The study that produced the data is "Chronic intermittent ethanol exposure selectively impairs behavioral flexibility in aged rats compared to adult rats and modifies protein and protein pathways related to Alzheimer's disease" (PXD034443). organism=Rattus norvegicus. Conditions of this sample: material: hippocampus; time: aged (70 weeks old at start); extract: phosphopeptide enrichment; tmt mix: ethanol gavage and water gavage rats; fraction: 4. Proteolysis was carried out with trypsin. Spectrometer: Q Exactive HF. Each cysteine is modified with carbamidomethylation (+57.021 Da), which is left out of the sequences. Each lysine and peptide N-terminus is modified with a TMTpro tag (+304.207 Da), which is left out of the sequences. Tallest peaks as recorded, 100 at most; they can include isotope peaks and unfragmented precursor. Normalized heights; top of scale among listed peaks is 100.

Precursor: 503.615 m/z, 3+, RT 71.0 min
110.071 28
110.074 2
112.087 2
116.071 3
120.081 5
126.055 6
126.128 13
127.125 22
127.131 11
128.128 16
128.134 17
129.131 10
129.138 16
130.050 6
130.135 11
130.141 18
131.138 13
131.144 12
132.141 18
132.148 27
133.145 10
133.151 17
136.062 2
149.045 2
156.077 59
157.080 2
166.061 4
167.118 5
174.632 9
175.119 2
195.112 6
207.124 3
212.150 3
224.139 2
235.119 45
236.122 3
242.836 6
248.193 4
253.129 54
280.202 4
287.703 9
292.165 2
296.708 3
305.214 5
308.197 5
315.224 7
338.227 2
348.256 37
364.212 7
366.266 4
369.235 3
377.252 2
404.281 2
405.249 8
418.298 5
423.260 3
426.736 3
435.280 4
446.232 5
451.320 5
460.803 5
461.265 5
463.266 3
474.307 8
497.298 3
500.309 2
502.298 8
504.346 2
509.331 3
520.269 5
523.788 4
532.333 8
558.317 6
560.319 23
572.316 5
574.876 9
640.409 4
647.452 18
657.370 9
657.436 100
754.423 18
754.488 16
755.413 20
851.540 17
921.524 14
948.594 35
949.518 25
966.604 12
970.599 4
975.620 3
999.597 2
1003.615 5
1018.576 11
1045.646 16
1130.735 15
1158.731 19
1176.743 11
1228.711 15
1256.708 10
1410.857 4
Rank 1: LRT[Phospho]PPPPLPH (very strong)
Mods: phosphorylation on T3 | Formula: C61[13C]7H111N16[15N]2O18P | Calculated monoisotopic mass: 1507.8237 Da | Bond coverage: 9 of 9 | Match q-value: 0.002 | Protein match: Teneurin transmembrane protein 4 (Tenm4, A0ABK0LJN5) | Location: 271-280 | Taxon: Rattus norvegicus | Measured neutral mass: 1507.823 Da | Peptide ends: one end was not made by the enzyme
Fragment annotation: 156.077 (y1); 253.129 (y2); 463.266 (y4); 560.319 (y5); 657.370 (y6); 754.423 (y7); 418.298 (b1); 287.703 (b2++); 755.413 (b3); 426.736 (b4++); 949.518 (b5); 523.788 (b6++); 572.316 (b7++); 1256.708 (b8); 235.119 (y2-H2O); 657.436 (b3-H3PO4); 754.488 (b4-H3PO4); 851.540 (b5-H3PO4); 948.594 (b6-H3PO4); 1045.646 (b7-H3PO4); 1158.731 (b8-H3PO4); 921.524 (a5); 1228.711 (a8); 167.118 (internal-PP-CO); 195.112 (internal-PP); 292.165 (internal-PPP); 308.197 (internal-PPL); 405.249 (internal-PPPL); 502.298 (internal-PPPPL); 110.071 (immonium H); 112.087 (immonium R-NH3); 305.214 (cleaved tag); 126.128 (reporter ion); 127.125 (reporter ion); 127.131 (reporter ion); 128.128 (reporter ion); 128.134 (reporter ion); 129.131 (reporter ion); 129.138 (reporter ion); 130.135 (reporter ion); 130.141 (reporter ion); 131.138 (reporter ion); 131.144 (reporter ion); 132.141 (reporter ion); 132.148 (reporter ion); 133.145 (reporter ion); 133.151 (reporter ion); 157.080 (y1 13C); 236.122 (y2-H2O 13C)